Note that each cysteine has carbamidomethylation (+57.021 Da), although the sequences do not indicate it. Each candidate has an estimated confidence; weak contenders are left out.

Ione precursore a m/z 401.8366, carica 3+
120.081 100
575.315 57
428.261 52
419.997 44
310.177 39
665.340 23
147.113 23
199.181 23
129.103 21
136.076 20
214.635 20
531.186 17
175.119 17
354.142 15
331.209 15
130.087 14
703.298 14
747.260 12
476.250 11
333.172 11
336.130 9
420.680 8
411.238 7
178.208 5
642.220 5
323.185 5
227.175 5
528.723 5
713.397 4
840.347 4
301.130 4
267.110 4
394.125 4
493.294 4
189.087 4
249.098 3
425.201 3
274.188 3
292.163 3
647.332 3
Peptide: FSEHYDDYK, confident, 99%
PTMs: none
Monoisotopic mass: 1202.4880 Da
Mass error: -0.0 ppm
Cleavages seen: 6 of 8
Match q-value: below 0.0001
Stretches of unproven order: S2-E3, Y5-D6
Ion assignments: 120.081 -> Imm-F | 129.103 -> y1-H2O | 130.087 -> y1-NH3 | 136.076 -> Imm-Y | 147.113 -> y1 | 310.177 -> y2 | 336.130 -> int. SEH-H2O | 354.142 -> int. SEH | 394.125 -> int. YDD | 420.680 -> y6++ | 425.201 -> y3 | 528.723 -> y8++ | 531.186 -> int. HYDD | 703.298 -> y5 | 840.347 -> y6

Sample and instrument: Organisms in this study: Spodoptera frugiperda and Trichoplusia ni. Recorded for this sample: strain: High Five; material: cells; extract: tryptic peptides, high pH reversed-phase prefractionated; method: MaxQuant Andromeda peak list, HCD FTMS. For digestion, trypsin was used. Fragments with a clear isotope pattern were recalculated as singly charged ions.